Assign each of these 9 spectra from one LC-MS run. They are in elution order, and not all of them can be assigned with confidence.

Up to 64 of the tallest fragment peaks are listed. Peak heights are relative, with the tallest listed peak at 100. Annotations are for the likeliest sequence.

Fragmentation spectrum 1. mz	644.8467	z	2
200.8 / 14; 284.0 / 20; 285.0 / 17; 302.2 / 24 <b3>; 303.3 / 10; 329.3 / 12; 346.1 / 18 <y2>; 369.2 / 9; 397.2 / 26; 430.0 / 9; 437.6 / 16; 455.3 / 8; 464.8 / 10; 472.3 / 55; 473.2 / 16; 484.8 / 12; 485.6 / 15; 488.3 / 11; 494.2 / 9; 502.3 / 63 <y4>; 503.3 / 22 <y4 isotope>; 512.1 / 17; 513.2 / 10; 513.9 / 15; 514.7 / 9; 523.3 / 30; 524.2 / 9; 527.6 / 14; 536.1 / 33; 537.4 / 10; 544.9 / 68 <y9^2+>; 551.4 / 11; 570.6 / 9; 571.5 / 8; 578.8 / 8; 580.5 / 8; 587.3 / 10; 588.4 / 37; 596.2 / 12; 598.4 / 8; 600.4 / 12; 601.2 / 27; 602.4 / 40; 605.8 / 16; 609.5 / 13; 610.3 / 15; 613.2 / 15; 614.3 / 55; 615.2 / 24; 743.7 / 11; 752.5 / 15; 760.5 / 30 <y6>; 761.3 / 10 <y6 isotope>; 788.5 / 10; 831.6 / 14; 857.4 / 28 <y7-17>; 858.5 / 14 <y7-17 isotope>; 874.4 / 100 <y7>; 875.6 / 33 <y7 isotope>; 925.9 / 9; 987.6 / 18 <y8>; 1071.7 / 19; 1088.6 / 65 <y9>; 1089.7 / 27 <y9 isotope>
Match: TVTINEEGVK[Carbamyl]R
Posterior probability: 55%

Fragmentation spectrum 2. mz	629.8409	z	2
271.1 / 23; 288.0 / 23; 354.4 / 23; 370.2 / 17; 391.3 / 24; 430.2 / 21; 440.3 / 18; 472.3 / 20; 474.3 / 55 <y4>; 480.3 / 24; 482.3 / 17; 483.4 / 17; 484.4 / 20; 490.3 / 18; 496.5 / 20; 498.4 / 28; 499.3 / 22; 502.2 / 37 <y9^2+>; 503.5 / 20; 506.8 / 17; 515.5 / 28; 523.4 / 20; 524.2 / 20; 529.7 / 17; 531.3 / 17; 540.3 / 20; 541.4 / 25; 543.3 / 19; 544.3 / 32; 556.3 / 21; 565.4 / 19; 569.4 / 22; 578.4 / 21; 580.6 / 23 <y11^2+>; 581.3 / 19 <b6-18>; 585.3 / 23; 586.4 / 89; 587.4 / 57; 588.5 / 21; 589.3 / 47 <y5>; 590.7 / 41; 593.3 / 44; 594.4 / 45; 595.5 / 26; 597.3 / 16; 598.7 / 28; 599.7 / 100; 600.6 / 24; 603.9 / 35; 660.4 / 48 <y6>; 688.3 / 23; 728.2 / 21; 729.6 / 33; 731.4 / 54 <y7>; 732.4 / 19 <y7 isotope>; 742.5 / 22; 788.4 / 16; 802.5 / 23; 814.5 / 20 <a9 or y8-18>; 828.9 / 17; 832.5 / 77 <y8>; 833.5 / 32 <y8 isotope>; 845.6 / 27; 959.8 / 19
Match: VGVK[Carbamyl]TAADGEIR
Posterior probability: 85%
Formula: C52H91N17O19
Cleavages seen: 7 of 11

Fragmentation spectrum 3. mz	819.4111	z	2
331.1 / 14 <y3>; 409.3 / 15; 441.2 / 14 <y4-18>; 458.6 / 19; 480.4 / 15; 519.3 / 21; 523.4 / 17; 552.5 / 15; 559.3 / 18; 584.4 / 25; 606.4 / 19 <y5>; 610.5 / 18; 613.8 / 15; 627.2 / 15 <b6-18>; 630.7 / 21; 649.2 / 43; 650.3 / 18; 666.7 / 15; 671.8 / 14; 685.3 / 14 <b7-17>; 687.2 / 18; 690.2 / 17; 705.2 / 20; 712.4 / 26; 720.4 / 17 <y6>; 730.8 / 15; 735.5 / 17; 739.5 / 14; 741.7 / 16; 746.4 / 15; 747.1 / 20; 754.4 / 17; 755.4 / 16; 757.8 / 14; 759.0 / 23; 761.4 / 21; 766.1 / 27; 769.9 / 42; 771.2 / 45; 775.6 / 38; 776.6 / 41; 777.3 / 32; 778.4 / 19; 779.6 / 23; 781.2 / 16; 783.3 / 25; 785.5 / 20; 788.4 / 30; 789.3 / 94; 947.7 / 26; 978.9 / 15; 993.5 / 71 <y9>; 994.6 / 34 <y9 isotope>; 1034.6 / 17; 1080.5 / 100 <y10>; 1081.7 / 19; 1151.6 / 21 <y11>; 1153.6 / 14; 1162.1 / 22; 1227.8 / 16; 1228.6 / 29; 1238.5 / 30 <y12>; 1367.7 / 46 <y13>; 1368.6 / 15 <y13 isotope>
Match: K[Carbamyl]VESASGDTNFQALK
Posterior probability: 85%
Formula: C69H112N20O26
Cleavages seen: 8 of 14

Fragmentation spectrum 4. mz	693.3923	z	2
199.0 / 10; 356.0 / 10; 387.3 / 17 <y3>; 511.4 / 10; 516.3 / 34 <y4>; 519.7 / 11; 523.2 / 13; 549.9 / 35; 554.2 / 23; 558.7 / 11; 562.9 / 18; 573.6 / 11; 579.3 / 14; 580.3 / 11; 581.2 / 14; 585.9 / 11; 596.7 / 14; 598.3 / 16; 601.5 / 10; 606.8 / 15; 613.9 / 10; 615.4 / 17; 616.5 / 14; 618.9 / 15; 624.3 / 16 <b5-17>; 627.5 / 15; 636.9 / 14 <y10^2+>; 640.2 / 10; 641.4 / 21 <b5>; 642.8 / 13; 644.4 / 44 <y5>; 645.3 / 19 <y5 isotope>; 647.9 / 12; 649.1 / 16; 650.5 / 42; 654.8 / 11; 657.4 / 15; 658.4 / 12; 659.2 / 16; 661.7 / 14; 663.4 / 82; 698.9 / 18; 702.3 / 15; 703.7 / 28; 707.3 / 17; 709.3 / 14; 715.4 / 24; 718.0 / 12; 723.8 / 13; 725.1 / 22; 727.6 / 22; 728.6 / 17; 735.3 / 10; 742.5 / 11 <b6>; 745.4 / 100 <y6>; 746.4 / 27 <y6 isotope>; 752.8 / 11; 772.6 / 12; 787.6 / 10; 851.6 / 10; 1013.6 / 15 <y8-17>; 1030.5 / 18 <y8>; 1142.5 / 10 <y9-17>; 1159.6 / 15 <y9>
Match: LLENK[Carbamyl]TQEIVR
Posterior probability: 90%
Formula: C59H104N18O20
Cleavages seen: 7 of 10

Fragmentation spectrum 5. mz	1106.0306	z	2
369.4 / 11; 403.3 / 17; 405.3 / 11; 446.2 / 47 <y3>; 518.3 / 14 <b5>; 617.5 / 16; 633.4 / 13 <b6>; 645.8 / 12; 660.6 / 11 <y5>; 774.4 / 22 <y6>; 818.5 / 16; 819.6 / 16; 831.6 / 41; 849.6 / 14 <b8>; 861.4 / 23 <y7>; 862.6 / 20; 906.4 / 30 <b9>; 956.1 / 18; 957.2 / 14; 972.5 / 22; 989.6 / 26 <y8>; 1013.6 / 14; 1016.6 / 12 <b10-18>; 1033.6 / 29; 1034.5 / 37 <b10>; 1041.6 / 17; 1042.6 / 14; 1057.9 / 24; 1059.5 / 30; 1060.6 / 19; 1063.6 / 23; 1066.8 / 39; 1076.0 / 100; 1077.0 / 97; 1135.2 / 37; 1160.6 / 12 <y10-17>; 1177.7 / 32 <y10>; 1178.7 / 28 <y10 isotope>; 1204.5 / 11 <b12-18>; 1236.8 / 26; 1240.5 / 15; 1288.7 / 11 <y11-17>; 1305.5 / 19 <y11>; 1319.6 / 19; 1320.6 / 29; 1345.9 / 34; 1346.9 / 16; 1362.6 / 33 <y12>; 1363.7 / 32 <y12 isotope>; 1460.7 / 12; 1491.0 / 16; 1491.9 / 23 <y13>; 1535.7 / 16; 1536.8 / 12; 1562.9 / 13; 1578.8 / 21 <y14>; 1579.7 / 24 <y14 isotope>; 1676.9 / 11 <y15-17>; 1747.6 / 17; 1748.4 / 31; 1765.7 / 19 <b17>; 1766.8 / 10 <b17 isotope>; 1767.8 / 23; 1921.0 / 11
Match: AADLFDSEGQTSQSNTIK[Carbamyl]QK
Posterior probability: 90%
Formula: C91H147N27O37
Cleavages seen: 11 of 19

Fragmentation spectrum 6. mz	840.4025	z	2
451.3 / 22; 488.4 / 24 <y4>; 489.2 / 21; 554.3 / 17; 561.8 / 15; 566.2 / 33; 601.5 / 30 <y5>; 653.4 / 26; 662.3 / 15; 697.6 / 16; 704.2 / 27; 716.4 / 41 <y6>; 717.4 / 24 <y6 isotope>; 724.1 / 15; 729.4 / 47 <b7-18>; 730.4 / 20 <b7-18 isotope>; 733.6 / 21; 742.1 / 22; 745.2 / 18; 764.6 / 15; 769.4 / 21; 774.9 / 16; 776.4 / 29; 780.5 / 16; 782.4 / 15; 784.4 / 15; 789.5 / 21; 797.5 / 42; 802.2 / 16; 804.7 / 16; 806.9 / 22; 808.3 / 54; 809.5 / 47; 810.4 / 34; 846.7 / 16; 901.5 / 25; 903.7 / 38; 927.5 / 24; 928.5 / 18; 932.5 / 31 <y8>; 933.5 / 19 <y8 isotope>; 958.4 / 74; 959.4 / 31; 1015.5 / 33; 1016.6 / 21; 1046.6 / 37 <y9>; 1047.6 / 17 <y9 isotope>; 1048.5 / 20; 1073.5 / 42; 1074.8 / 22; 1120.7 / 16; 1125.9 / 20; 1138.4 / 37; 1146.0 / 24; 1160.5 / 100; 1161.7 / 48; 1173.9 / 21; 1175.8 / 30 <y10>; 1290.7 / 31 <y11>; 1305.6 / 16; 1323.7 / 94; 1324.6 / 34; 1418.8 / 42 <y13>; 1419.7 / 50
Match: LM[Oxidation]GADENSEDLSILR at M+1
Posterior probability: 90%
Formula: C68H115N19O28S
Cleavages seen: 8 of 14

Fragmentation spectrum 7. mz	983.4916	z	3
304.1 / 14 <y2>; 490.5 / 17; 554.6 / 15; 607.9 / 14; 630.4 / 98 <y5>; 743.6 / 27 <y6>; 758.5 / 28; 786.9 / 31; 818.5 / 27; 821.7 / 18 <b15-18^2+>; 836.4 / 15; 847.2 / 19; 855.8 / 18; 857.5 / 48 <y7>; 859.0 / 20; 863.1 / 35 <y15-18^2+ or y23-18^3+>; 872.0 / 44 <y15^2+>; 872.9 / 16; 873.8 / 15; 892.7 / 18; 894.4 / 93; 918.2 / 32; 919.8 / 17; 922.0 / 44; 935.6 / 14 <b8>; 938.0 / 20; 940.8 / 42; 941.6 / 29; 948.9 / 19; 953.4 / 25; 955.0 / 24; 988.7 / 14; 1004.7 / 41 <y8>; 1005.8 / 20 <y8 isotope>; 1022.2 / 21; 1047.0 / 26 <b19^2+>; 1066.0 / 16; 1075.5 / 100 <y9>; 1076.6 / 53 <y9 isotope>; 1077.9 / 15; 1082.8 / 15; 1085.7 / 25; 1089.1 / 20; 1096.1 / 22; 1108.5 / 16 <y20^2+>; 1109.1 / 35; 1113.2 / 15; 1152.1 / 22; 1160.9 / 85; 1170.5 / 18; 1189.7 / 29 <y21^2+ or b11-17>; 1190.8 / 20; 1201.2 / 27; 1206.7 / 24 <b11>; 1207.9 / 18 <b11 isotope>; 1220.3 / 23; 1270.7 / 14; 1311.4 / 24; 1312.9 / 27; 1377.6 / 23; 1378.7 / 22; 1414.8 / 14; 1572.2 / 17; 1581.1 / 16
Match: VMNLLYNSGDVK[Carbamyl]GPQTIAFNLPNDER
Posterior probability: 40%

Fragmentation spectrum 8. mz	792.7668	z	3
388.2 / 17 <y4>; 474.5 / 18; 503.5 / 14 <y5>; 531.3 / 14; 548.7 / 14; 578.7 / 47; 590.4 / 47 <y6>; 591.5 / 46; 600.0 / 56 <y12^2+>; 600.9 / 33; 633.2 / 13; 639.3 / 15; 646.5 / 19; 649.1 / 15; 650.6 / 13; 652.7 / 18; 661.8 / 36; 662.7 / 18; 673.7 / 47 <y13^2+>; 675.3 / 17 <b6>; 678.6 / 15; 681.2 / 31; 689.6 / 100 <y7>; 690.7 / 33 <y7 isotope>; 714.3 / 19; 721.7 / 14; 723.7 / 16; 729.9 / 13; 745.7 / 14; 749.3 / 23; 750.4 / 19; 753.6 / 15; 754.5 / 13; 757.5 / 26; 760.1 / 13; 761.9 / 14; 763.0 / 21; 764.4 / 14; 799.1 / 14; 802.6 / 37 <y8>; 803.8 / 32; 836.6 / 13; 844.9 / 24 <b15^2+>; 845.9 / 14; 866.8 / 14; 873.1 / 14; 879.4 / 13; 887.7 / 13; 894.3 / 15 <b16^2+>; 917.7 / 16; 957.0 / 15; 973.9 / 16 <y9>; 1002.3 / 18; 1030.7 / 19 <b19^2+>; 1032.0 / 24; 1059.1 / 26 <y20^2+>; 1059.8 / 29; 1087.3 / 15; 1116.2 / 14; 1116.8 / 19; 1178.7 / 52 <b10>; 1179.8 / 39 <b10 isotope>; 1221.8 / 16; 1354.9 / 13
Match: FLDDLAKIDFPGAK[Carbamyl]LVSDAVAK
Posterior probability: 90%
Formula: C109H174N26O33
Cleavages seen: 11 of 21

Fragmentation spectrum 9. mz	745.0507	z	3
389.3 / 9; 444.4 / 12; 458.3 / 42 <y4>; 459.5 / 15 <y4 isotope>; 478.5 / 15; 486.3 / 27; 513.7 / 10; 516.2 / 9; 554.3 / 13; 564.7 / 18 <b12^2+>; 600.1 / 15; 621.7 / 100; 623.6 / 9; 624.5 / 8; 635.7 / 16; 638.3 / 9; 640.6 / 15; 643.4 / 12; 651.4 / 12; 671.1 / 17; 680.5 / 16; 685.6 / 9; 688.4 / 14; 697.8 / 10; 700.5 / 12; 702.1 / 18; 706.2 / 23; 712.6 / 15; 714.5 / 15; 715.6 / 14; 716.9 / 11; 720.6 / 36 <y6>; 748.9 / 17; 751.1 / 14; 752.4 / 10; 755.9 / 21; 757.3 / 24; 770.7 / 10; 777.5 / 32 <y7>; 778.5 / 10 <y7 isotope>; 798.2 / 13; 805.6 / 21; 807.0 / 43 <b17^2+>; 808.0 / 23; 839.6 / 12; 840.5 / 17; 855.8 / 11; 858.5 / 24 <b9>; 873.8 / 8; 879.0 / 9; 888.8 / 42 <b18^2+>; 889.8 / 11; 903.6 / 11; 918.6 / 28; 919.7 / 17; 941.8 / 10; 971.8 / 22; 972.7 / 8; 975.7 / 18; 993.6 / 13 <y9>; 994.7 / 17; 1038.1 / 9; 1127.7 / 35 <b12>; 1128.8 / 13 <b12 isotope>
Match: VSN[Deamidated]GATDVIIGVIDTGVYPEGR
Posterior probability: 75%

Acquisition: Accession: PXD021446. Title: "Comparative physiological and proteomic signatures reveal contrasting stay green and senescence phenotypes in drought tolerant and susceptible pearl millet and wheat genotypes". Organisms in this study: Triticum aestivum and [Pennisetum] glaucum subsp. monodii. The sample: extract: total protein, SDS-PAGE pre-fractionated, in-gel tryptic digest. Enzymatic digestion was performed using trypsin. Setup: LTQ Orbitrap Elite, CID. Fragments were measured at unit resolution, so match them within 0.5 m/z.